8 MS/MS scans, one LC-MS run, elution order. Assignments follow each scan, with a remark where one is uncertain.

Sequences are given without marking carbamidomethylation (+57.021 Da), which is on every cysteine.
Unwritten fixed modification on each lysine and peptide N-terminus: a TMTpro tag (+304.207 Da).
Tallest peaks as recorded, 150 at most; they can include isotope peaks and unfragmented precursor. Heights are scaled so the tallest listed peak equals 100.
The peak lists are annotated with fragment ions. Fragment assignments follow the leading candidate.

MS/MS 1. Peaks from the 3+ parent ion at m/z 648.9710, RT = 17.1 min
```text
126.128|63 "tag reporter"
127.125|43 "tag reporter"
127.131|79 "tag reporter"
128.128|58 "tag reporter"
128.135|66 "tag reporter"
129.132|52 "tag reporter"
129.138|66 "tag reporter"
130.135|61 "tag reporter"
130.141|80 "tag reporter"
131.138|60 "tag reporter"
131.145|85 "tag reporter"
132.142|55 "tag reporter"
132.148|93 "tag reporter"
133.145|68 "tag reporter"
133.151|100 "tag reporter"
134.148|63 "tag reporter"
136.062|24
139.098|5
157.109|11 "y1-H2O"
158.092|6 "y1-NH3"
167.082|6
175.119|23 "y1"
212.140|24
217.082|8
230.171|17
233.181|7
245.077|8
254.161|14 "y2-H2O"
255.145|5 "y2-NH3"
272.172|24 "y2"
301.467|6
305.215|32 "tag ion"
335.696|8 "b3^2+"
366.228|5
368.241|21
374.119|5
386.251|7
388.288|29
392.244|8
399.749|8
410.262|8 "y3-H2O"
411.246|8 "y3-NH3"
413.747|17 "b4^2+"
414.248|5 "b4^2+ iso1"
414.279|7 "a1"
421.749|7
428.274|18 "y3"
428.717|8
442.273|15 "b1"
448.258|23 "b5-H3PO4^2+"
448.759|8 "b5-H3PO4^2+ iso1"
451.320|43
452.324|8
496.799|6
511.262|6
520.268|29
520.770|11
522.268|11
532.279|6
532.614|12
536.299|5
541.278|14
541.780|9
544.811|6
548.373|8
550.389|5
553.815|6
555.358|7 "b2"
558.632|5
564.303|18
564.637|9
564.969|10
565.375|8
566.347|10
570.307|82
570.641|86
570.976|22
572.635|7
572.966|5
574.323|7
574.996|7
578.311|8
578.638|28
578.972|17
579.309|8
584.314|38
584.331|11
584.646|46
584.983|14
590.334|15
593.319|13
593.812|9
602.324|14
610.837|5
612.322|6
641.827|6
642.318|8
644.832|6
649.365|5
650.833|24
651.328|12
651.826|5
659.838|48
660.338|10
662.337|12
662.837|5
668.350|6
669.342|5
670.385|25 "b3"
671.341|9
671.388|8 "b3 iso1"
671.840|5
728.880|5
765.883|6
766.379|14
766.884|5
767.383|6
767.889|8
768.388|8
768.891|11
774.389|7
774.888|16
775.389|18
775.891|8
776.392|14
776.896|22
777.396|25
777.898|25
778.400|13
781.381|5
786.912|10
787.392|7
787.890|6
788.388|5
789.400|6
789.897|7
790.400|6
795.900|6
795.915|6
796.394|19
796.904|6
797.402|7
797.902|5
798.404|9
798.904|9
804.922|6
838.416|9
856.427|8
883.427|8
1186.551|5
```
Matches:
- HLDRS(ph)PES(ph)ERPR with an M+2 precursor (0.90)
Modified residues: phosphorylation on S5 and phosphorylation on S8
Calculated monoisotopic mass: 1941.8784 Da
Cleavages seen: 7 of 11
Taxon: Mus musculus

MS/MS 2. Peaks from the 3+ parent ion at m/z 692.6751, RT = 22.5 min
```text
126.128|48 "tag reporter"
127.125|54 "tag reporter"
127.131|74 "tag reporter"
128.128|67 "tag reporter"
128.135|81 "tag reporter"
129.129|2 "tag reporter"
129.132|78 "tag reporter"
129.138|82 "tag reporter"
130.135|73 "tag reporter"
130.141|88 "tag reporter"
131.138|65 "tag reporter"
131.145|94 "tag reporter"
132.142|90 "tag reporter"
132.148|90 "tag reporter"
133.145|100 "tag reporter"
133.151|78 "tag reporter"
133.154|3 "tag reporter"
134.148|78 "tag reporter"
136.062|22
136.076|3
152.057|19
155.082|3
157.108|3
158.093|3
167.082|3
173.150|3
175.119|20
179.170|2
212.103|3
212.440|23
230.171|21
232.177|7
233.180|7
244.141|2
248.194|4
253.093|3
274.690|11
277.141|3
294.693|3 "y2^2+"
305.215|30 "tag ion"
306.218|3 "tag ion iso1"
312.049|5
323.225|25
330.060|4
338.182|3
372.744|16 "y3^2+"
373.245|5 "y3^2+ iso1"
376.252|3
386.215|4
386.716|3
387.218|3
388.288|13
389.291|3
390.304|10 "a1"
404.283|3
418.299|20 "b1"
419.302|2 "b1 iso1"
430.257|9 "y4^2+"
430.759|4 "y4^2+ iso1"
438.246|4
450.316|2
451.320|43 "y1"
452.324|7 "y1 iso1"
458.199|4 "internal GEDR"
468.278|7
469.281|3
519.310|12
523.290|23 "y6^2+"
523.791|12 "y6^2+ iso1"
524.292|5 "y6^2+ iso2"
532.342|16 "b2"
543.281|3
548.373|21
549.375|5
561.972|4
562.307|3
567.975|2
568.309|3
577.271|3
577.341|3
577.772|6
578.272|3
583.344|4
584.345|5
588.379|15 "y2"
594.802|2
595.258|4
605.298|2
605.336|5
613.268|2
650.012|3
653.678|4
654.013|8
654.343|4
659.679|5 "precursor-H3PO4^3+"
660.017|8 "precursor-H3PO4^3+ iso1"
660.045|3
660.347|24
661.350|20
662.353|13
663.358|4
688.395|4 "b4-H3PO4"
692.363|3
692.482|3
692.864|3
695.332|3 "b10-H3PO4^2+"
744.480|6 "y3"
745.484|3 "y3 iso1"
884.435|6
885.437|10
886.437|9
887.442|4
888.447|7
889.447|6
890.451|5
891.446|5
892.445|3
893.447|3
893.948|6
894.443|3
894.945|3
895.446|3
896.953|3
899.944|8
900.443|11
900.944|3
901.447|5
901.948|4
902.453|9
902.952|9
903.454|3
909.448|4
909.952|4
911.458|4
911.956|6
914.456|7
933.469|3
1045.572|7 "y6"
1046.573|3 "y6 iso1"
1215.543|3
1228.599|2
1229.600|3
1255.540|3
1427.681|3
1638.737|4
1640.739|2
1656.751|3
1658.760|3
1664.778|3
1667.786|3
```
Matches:
- LNSS(ph)EN(deam)GEDRHK with an M+1 precursor (0.75)

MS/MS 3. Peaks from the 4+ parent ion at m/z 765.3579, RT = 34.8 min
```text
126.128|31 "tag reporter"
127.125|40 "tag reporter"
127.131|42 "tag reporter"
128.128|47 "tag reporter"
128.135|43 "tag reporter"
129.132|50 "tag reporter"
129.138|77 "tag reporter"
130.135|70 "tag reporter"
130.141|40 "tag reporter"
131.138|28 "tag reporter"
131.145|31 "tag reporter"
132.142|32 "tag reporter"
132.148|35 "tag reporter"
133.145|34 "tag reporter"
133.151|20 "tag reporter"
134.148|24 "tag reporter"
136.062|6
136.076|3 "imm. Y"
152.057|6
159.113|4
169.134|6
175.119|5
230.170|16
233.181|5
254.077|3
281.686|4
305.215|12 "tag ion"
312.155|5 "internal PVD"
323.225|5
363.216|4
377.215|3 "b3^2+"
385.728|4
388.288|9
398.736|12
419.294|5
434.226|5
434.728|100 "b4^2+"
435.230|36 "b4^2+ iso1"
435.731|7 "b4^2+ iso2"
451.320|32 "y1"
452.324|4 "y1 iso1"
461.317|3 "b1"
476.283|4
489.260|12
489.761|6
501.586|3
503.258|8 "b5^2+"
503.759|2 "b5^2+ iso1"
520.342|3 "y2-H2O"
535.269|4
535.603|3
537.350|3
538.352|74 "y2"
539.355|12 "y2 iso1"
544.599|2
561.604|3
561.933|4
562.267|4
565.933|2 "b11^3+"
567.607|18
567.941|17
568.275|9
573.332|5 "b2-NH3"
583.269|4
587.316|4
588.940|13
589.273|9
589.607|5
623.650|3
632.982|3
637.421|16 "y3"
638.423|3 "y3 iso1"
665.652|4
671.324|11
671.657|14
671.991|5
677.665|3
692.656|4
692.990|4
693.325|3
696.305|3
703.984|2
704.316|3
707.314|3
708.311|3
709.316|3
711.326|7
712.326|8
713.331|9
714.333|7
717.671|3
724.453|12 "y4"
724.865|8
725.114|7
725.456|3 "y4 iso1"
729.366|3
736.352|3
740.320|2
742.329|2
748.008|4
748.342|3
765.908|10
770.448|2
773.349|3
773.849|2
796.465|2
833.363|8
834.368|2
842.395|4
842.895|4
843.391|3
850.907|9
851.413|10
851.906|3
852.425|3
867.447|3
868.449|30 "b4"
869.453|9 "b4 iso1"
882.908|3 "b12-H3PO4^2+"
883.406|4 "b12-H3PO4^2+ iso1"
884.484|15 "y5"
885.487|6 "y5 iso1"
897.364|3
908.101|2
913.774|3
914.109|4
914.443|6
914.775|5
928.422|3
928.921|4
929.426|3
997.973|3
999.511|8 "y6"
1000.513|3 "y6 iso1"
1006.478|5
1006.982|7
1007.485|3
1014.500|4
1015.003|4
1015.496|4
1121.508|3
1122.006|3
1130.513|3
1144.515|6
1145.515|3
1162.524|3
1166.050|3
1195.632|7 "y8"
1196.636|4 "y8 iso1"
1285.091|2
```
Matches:
- REYDHM(ox)NGSRES(ph)PVDCSVSK with an M+1 precursor (0.80)
- REYDHM(ox)NGS(ph)RESPVDCSVSK with an M+1 precursor (0.15)
The fragments leave the site open.
Taxon: Mus musculus

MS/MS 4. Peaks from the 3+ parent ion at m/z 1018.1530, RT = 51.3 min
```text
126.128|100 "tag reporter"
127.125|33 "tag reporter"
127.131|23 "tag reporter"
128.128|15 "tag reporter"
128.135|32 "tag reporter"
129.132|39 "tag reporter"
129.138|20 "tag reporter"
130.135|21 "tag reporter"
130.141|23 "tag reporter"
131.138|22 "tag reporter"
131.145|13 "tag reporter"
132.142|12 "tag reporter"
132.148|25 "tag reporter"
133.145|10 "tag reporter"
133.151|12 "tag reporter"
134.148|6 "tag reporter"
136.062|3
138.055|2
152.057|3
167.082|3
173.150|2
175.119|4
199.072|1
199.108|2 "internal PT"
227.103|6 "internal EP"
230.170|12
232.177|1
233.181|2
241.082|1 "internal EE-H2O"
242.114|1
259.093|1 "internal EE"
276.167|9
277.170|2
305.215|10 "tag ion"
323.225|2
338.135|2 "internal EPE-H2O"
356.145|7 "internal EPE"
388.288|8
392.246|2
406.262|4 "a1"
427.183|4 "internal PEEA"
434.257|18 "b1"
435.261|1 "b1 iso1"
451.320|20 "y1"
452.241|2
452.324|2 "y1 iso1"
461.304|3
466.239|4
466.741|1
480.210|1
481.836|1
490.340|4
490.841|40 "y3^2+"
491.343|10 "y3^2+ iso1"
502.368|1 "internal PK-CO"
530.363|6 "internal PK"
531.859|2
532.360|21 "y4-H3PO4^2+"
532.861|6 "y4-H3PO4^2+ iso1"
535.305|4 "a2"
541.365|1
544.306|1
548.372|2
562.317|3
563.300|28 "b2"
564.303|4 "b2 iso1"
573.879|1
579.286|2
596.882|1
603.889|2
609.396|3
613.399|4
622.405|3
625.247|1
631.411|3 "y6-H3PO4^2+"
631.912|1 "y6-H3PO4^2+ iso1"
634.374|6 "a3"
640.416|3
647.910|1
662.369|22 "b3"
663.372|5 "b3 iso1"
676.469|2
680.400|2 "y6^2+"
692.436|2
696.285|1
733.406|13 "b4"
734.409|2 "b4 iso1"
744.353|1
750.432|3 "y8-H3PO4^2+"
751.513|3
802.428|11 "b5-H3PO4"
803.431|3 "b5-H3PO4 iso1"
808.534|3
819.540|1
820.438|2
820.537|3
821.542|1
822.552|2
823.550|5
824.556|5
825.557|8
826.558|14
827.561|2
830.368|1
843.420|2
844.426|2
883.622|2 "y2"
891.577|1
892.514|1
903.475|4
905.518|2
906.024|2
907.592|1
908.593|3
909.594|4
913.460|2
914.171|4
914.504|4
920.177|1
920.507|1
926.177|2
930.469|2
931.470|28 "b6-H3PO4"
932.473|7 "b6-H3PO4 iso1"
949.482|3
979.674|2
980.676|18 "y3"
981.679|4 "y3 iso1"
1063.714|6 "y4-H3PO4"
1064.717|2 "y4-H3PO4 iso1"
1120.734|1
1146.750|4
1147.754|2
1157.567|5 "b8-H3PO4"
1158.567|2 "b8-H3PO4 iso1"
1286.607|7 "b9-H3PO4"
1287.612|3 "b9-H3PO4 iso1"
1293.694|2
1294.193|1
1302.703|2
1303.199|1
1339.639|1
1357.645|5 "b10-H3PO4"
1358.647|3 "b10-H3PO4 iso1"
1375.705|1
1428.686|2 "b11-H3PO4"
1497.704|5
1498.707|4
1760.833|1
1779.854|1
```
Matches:
- EEVAS(ph)EPEEAAS(ph)PTT(ph)PKK (0.95)
Modified residues: phosphorylation on S5, phosphorylation on S12 and phosphorylation on T15
Calculated monoisotopic mass: 3051.4313 Da
Cleavages seen: 8 of 17
Taxon: Mus musculus

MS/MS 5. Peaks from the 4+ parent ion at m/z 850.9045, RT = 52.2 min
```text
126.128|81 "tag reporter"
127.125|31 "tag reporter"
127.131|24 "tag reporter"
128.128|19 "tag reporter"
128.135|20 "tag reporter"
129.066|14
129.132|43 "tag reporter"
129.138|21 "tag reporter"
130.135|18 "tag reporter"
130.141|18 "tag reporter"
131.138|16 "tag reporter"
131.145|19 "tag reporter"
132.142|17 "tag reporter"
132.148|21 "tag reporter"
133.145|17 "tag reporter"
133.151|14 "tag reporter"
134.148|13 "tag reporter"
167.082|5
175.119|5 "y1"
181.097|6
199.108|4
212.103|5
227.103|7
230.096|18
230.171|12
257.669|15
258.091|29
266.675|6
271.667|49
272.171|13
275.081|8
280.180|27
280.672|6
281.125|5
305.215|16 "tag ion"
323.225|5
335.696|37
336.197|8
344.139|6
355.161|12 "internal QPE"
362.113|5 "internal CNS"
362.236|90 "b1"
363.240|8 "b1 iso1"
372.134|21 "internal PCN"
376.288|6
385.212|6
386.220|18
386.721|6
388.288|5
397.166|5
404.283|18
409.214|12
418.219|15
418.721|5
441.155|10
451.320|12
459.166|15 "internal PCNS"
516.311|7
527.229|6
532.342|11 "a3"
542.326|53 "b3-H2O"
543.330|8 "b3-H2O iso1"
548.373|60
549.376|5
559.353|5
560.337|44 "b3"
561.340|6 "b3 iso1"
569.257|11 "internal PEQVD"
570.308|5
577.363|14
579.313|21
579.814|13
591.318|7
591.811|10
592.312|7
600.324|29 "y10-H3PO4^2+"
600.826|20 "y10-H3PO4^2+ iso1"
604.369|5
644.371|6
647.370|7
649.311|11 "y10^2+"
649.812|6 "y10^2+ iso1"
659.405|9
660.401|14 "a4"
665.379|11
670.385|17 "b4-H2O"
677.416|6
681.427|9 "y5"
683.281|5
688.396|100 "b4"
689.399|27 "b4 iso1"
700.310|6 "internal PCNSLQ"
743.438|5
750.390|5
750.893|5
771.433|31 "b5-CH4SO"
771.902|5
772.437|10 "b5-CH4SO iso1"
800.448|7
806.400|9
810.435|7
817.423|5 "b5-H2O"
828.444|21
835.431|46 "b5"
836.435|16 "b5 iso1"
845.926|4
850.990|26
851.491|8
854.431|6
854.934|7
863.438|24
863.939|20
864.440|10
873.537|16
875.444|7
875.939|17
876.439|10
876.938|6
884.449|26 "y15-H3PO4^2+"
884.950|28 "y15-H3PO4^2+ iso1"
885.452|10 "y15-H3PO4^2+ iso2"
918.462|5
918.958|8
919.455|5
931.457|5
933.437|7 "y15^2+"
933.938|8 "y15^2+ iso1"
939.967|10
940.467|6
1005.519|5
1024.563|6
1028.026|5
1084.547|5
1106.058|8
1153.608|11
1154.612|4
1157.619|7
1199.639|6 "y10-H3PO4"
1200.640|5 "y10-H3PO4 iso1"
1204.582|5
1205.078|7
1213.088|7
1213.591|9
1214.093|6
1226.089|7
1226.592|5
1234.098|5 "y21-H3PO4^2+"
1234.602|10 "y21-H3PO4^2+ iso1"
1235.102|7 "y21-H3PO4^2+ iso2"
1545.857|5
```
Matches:
- GPTQM(ox)PCNSLQPEQVDSFQSS(ph)PRRPR with an M+1 precursor (0.50)
- GPTQM(ox)PCNSLQPEQVDSFQS(ph)SPRRPR with an M+1 precursor (0.20)
- GPTQM(ox)PCNSLQPEQVDS(ph)FQSSPRRPR with an M+1 precursor (0.15)
The fragments leave the site open.
Taxon: Mus musculus

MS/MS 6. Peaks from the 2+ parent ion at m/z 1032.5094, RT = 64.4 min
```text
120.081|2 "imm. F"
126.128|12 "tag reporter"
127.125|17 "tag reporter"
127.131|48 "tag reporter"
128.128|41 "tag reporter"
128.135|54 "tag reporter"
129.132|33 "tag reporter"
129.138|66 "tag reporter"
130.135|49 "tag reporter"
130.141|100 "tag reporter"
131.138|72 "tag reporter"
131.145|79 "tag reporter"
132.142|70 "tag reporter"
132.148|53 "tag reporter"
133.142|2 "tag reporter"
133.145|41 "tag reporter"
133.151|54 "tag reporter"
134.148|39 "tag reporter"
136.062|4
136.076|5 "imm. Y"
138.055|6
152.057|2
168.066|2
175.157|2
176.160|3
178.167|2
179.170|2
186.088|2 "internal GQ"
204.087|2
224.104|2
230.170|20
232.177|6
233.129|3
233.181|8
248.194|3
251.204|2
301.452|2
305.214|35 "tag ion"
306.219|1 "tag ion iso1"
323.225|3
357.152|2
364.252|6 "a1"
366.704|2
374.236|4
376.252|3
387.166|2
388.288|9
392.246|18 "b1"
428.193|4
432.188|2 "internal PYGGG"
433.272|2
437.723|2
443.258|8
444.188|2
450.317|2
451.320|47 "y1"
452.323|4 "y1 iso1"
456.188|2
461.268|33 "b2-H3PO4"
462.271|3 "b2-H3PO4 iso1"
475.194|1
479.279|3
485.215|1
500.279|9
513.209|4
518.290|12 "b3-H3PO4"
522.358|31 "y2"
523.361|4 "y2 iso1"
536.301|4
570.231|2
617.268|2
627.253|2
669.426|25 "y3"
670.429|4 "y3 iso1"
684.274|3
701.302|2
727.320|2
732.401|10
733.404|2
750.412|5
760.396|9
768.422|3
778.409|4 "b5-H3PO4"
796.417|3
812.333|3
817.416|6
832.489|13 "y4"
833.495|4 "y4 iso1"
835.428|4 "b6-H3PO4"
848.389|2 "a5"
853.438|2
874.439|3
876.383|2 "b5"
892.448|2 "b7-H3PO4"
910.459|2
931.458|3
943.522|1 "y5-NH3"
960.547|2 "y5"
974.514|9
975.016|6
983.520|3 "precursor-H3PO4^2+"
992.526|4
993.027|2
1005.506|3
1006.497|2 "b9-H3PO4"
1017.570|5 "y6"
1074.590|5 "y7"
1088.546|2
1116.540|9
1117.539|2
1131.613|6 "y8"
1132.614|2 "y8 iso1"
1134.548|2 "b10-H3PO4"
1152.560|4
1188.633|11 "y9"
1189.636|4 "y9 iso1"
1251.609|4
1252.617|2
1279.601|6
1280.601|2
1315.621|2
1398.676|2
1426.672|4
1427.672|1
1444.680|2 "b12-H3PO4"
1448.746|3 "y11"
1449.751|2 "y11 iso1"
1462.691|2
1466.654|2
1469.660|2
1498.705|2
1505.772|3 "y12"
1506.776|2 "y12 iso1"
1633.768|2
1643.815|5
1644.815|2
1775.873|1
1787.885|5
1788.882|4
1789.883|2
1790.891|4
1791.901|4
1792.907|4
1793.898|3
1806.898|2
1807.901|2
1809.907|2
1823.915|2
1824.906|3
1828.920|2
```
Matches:
- SS(ph)GPYGGGGQYFAK (0.90)
- S(ph)SGPYGGGGQYFAK (0.10)
The fragments leave the site open.
Modified residues: phosphorylation on S2
Calculated monoisotopic mass: 2063.0011 Da
Cleavages seen: 12 of 13
Taxon: Mus musculus

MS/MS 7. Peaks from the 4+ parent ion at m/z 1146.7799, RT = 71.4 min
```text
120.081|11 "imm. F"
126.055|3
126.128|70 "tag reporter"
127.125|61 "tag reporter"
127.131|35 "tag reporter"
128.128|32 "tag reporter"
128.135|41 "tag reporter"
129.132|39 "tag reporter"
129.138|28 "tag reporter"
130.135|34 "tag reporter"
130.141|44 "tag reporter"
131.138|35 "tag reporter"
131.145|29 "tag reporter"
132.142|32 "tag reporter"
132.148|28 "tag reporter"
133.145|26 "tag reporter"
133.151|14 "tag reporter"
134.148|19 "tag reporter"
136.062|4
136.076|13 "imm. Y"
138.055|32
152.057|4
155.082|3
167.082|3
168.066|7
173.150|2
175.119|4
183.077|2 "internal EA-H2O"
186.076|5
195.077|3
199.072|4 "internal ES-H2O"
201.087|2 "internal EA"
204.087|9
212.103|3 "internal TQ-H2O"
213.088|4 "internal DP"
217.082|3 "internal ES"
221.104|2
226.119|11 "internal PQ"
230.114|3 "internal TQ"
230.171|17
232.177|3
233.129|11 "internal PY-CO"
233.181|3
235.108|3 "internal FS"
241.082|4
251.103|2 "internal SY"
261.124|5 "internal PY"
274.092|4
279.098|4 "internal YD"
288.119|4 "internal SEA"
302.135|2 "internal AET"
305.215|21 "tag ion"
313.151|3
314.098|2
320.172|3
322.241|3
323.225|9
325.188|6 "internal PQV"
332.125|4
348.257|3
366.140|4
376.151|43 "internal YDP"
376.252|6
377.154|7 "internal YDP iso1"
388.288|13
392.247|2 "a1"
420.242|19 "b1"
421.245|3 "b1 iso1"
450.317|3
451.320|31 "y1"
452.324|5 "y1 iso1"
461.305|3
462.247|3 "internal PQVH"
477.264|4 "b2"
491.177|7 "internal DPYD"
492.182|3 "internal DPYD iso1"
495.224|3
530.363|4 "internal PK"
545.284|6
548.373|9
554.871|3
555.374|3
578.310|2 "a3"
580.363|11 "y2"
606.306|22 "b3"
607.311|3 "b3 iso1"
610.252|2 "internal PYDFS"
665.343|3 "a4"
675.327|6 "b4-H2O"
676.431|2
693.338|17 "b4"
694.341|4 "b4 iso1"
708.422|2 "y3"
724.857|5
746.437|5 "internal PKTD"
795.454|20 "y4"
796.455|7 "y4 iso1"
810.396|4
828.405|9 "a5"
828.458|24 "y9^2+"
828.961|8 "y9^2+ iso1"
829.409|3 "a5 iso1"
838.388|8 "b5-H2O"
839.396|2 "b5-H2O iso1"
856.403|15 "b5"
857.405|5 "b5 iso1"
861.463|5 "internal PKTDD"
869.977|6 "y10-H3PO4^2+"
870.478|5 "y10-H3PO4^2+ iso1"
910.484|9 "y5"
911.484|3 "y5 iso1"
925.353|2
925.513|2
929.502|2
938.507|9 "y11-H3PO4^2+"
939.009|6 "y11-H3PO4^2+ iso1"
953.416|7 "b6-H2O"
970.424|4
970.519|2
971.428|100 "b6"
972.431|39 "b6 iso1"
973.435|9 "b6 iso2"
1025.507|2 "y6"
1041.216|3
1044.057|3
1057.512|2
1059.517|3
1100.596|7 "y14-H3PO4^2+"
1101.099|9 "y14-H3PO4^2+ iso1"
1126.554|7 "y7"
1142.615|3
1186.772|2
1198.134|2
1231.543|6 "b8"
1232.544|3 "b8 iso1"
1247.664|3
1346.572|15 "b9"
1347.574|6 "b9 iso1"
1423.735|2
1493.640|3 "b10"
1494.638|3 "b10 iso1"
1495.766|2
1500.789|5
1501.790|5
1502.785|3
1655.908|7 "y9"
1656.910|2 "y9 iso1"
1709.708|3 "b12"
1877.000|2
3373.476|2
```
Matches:
- DGESYDPYDFSEAETQM(ox)PQVHT(ph)PKTDDSQEK with an M+1 precursor (0.99)
Modified residues: oxidation on M17 and phosphorylation on T22
Calculated monoisotopic mass: 4582.0829 Da
Cleavages seen: 18 of 30
Taxon: Mus musculus

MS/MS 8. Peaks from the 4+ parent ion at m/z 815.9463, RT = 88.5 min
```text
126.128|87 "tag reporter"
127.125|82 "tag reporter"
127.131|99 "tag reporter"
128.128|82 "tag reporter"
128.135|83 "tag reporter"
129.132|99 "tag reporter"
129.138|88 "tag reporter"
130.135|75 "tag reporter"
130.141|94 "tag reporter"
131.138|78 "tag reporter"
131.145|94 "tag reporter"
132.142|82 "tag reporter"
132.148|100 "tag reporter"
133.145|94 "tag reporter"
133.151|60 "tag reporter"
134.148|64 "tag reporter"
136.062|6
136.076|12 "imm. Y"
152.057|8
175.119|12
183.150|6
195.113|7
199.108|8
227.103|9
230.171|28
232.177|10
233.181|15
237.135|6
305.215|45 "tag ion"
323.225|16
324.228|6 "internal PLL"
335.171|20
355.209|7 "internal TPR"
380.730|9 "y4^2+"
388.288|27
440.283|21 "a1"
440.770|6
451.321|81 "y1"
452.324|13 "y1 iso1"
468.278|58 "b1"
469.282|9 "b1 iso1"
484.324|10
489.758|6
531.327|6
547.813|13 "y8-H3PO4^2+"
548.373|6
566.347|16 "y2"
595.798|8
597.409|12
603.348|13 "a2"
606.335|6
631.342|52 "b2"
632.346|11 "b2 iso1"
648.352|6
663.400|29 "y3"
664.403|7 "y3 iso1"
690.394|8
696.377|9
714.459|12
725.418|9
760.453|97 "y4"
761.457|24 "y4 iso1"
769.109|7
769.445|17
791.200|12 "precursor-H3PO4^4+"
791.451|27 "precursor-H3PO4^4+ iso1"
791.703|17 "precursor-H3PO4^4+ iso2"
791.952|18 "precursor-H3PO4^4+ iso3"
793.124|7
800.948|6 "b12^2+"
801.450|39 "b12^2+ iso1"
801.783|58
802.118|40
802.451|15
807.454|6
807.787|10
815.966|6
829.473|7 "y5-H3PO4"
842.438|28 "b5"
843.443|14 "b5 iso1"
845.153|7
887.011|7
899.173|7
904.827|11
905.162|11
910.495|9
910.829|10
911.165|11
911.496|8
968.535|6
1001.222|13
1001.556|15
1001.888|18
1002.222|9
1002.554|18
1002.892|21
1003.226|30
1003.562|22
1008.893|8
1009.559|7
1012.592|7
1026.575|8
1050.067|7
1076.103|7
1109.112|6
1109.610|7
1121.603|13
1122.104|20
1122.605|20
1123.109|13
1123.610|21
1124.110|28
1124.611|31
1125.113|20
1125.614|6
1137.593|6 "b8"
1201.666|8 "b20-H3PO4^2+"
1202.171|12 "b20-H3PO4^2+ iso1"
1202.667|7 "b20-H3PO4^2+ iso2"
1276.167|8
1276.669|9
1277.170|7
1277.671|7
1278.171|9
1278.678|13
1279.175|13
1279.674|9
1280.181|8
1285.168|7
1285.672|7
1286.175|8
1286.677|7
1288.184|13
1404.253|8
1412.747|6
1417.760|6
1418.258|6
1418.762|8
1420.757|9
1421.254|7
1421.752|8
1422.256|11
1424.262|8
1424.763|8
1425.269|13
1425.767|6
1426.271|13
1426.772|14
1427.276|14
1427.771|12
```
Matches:
- YYPGGPPTPRPLLPTRPPAS(ph)PPDK with an M+1 precursor (0.85)
- YYPGGPPTPRPLLPT(ph)RPPASPPDK with an M+1 precursor (0.05)
The fragments leave the site open.
Modified residues: phosphorylation on S20
Calculated monoisotopic mass: 3258.7452 Da
Cleavages seen: 9 of 23
Taxon: Mus musculus

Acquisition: The sample material stems from Mus musculus. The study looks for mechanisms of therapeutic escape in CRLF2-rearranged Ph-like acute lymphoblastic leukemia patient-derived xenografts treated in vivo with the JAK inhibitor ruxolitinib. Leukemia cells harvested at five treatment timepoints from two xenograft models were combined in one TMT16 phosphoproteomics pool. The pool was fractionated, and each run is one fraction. Protease used: trypsin. Instrument used: Q Exactive HF. Fragmentation used: HCD.